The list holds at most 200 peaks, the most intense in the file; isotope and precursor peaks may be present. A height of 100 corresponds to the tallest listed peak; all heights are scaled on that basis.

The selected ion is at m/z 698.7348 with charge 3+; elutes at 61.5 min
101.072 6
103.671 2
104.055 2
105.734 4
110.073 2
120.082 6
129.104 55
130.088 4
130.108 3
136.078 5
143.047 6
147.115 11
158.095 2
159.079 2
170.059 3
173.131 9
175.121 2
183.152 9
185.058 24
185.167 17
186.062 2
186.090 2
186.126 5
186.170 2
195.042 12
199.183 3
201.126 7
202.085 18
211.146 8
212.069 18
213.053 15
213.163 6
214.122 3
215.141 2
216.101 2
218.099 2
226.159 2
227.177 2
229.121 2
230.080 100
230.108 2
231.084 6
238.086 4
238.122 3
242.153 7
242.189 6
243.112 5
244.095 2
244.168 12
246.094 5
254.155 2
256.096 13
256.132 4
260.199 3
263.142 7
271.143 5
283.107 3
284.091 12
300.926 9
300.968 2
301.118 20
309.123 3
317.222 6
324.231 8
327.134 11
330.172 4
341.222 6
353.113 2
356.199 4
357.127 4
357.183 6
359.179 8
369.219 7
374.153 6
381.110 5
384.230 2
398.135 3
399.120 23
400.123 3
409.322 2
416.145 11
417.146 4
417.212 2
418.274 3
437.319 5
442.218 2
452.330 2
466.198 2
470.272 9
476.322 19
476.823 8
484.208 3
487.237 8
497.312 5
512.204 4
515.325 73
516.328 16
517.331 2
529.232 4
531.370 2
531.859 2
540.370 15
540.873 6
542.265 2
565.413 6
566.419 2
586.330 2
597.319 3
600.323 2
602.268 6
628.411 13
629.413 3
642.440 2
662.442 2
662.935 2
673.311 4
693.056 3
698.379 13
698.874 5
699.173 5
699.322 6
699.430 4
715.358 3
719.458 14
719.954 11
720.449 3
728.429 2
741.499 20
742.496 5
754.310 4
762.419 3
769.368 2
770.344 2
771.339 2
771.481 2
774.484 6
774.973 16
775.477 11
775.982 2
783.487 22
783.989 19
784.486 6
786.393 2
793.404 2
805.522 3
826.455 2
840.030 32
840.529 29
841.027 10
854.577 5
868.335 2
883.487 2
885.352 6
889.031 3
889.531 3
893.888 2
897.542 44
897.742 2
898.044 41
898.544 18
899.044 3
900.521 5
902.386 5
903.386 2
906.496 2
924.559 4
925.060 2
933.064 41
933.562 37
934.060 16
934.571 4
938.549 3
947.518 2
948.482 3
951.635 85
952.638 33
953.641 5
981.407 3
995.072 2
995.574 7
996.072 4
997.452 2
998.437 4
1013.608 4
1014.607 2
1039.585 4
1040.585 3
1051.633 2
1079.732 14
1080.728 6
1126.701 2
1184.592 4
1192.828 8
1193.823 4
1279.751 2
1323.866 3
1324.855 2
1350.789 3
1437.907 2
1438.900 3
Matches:
  DNADLQNMLKPILIPTGIK	almost certain
Modified residues: none
Calculated monoisotopic mass: 2093.1555 Da
Mass error: +12.9 ppm
Explained intensity: 76%
Protein: dUTP diphosphatase (KIJ12_00165, A0A9Q3STV9)
Order not fixed by the main ion series: D1-N2
Explained peaks:
101.072 immonium Q
104.055 immonium M
129.104 y1-18
130.088 y1-17
130.108 y1-18 M+1
147.115 y1
158.095 internal NA-28
159.079 internal TG
183.152 internal PI-28
186.090 internal NA
199.183 internal IL-28
201.126 y4-17^2
202.085 a2
211.146 internal PI
212.069 b2-18
213.053 b2-17
218.099 internal NM-28
226.159 internal KP
227.177 internal IL
229.121 internal DL
230.080 b2
231.084 b2 M+1
238.122 internal PTG-18
242.153 internal LQ
242.189 y2-18
243.112 internal QN
246.094 internal NM
256.132 internal PTG
260.199 y2
283.107 b3-18
284.091 b3-17
301.118 b3
317.222 y3
324.231 internal PIL
356.199 internal LQN
357.183 internal DLQ
359.179 internal NML
369.219 internal IPTG
374.153 internal QNM
398.135 b4-18
399.120 b4-17
400.123 b4-17 M+1
416.145 b4
417.146 b4 M+1
418.274 y4
437.319 internal PILI
452.330 internal LKPI
476.322 y9^2
476.823 y9^2 M+1
487.237 internal LQNM
497.312 y5-18
512.204 b5-17
515.325 y5
516.328 y5 M+1
517.331 y5 M+2
529.232 b5
531.859 y10-17^2
540.370 y10^2
540.873 y10^2 M+1
628.411 y6
629.413 y6 M+1
693.056 parent-17^3
719.458 y13^2
719.954 y13^2 M+1
720.449 y13^2 M+2
741.499 y7
742.496 y7 M+1
754.310 b7-17
771.339 b7
774.484 y14-18^2
774.973 y14-17^2
775.477 y14-17^2 M+1
775.982 y14-17^2 M+2
783.487 y14^2
783.989 y14^2 M+1
784.486 y14^2 M+2
840.030 y15^2
840.529 y15^2 M+1
841.027 y15^2 M+2
854.577 y8
885.352 b8-17
889.031 y16-17^2
889.531 y16-17^2 M+1
897.542 y16^2
898.044 y16^2 M+1
898.544 y16^2 M+2
899.044 y16^2 M+3
902.386 b8
903.386 b8 M+1
933.064 y17^2
933.562 y17^2 M+1
934.060 y17^2 M+2
951.635 y9
952.638 y9 M+1
953.641 y9 M+2
997.452 b9-18
998.437 b9-17
1079.732 y10
1080.728 y10 M+1
1192.828 y11
1193.823 y11 M+1
1323.866 y12
1437.907 y13
1438.900 y13 M+1

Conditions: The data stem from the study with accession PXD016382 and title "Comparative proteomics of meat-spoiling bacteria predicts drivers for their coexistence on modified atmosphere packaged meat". The sample: material: bacterial cells; medium: meat simulation medium; time: exponential growth phase. Digestion enzyme: trypsin. Mass spectrometer: Q Exactive HF-X. Fragmentation method: HCD.